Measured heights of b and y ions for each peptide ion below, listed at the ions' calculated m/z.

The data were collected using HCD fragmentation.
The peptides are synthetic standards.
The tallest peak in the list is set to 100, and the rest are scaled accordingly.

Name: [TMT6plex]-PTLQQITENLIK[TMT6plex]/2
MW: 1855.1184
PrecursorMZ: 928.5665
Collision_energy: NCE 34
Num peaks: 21
327.223 1 b1
376.276 100 y1
428.271 25 b2
489.360 29 y2
541.355 31 b3
602.444 11 y3
669.413 30 b4
716.487 19 y4
797.472 29 b5
845.529 10 y5
910.556 28 b6
946.577 29 y6
1011.604 7 b7
1059.661 11 y7
1140.646 8 b8
1187.720 8 y8
1254.689 8 b9
1315.778 9 y9
1367.773 8 b10
1480.857 9 b11
1529.910 1 y11

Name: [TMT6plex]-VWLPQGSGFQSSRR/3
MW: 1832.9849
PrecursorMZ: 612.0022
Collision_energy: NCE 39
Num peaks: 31
166.114 1 y2^2+
175.119 34 y1
209.630 2 y3^2+
253.146 3 y4^2+
317.175 3 y5^2+
329.239 43 b1
331.220 1 y2
390.709 3 y6^2+
418.252 2 y3
419.220 5 y7^2+
462.736 4 y8^2+
491.247 7 y9^2+
505.284 5 y4
515.318 72 b2
555.276 3 y10^2+
603.802 47 y11^2+
628.402 100 b3
633.343 3 y5
660.344 10 y12^2+
725.455 1 b4
753.384 20 y13^2+
780.411 2 y6
830.444 9 b13^2+
837.433 2 y7
853.513 3 b5
910.535 2 b6
924.465 2 y8
981.486 4 y9
1054.588 2 b8
1109.545 1 y10
1206.597 5 y11

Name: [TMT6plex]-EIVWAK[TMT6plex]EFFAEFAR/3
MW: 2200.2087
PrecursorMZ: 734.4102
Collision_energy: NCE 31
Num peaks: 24
175.119 82 y1
246.156 5 y2
359.213 60 b1
393.224 70 y3
472.297 43 b2
522.267 5 y4
571.365 46 b3
593.373 30 b6^2+
657.895 64 b7^2+
687.374 19 y9^2+
722.893 35 y10^2+
731.429 62 b8^2+
757.445 17 b4
804.963 39 b9^2+
815.933 41 y11^2+
828.482 10 b5
840.482 29 b10^2+
865.467 28 y12^2+
887.441 23 y7
905.003 100 b11^2+
922.009 39 y13^2+
978.537 29 b12^2+
1014.056 29 b13^2+
1016.484 15 y8

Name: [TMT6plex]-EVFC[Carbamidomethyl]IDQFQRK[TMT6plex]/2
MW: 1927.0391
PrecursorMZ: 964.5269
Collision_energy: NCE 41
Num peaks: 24
359.213 100 b1
376.276 40 y1
458.281 46 b2
468.285 12 y5^2+
532.377 6 y2
605.350 26 b3
660.435 5 y3
735.890 1 y9^2+
765.380 27 b4
776.893 1 b10^2+
785.424 2 y10^2+
807.504 7 y4
878.464 7 b5
935.562 57 y5
993.491 34 b6
1050.589 13 y6
1121.550 10 b7
1163.673 8 y7
1268.618 4 b8
1323.704 10 y8
1396.677 5 b9
1470.772 12 y9
1552.778 5 b10
1569.841 9 y10

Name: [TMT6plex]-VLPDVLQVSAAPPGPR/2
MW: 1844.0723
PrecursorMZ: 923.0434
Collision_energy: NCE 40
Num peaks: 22
175.119 4 y1
272.172 5 y2
329.239 100 b1
426.246 6 y4
442.323 41 b2
523.299 35 y5
594.336 8 y6
654.402 29 b4
665.373 6 y7
752.405 11 y8
753.471 15 b5
851.473 8 y9
866.555 9 b6
979.532 9 y10
994.613 6 b7
1092.616 10 y11
1180.714 2 b9
1191.684 26 y12
1251.751 1 b10
1306.711 5 y13
1403.764 31 y14
1516.848 9 y15

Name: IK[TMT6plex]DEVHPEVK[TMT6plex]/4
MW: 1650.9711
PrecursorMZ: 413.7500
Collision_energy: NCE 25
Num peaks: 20
236.178 8 b2^2+
293.692 4 b3^2+
351.223 20 y4^2+
358.213 1 b4^2+
376.276 17 y1
394.550 2 y8^3+
419.753 20 y5^2+
469.287 14 y6^2+
471.349 6 b2
475.344 10 y2
476.277 4 b6^2+
513.636 100 y9^3+
524.803 5 b7^2+
533.808 12 y7^2+
586.376 4 b3
589.324 2 b8^2+
591.322 97 y8^2+
604.387 6 y3
701.440 69 y4
814.487 4 b5

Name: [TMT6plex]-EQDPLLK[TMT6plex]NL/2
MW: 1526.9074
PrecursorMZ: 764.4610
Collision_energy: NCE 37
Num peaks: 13
132.102 1 y1
359.213 20 b1
487.271 15 b2
602.298 100 b3
603.403 20 y3
641.892 18 b7^2+
698.914 17 b8^2+
716.487 10 y4
812.435 11 b5
925.519 9 b6
926.624 58 y6
1041.651 6 y7
1169.709 4 y8

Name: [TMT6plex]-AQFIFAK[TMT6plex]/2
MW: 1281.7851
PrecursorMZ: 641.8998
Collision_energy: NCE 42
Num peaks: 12
301.207 69 b1
376.276 51 y1
429.266 100 b2
447.313 45 y2
576.334 93 b3
594.381 60 y3
689.418 50 b4
707.465 22 y4
836.487 24 b5
854.534 14 y5
907.524 9 b6
982.592 6 y6